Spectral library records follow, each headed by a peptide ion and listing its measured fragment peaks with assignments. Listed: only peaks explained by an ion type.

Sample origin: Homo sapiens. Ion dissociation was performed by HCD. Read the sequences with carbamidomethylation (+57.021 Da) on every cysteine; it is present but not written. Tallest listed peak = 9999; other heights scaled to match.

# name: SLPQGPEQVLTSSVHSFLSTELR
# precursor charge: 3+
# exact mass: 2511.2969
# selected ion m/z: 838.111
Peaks
- 110.07	1378 "immonium H"
- 173.13	3677 "a2"
- 175.12	725 "y1"
- 198.12	1256 "PQ-CO internal"
- 201.12	785 "b2"
- 226.12	5959 "PQ internal"
- 227.10	532 "PE internal"
- 283.14	1691 "PQG internal"
- 288.20	2384 "y2"
- 355.16	822 "PEQ internal"
- 412.18	598 "QGPE internal"
- 454.23	315 "PEQV internal"
- 483.26	466 "b5"
- 509.24	750 "PQGPE internal"
- 518.30	428 "y4"
- 536.28	515 "y9-H2O 2+"
- 545.29	1978 "y9 2+"
- 605.33	1652 "y5"
- 637.30	813 "PQGPEQ internal"
- 718.41	1387 "y6"
- 732.38	865 "y13 2+"
- 739.05	314 "y20 3+"
- 771.41	9999 "y21 3+"
- 788.92	1395 "y14 2+"
- 865.48	1925 "y7"
- 893.98	494 "y16-NH3 2+"
- 902.49	540 "y16 2+"
- 952.51	4333 "y8"
- 1015.54	1747 "y18 2+"
- 1035.04	594 "y19-H2O 2+"
- 1035.54	855 "y19-NH3 2+"
- 1044.05	5562 "y19 2+"
- 1089.57	3415 "y9"
- 1099.56	842 "y20-NH3 2+"
- 1156.60	1636 "y21 2+"
- 1188.64	721 "y10"
- 1275.68	800 "y11"
- 1362.71	1181 "y12"
- 1463.75	1470 "y13"
- 1576.84	1204 "y14"
Assignment confidence: 0.99

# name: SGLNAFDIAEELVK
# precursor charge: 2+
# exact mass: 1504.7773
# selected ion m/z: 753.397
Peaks
- 120.08	6342 "immonium F"
- 129.10	796 "y1-H2O"
- 145.06	727 "b2"
- 147.11	2228 "y1"
- 158.09	665 "NA-CO internal"
- 186.09	1160 "NA internal"
- 201.09	782 "AE internal"
- 228.13	2287 "LN internal"
- 229.12	763 "DI internal"
- 240.14	989 "b3-H2O"
- 243.13	987 "EL internal"
- 246.18	1013 "y2"
- 258.14	2927 "b3"
- 300.16	682 "DIA internal"
- 355.16	1121 "b4-NH3"
- 359.26	970 "y3"
- 372.19	1841 "b4"
- 426.20	1001 "b5-NH3"
- 443.22	3405 "b5"
- 488.31	2007 "y4"
- 617.35	944 "y5"
- 688.39	5014 "y6"
- 705.32	2201 "b7"
- 801.47	2910 "y7"
- 916.50	6987 "y8"
- 1063.57	9999 "y9"
- 1134.59	3923 "y10"
- 1248.64	2324 "y11"
Assignment confidence: 0.99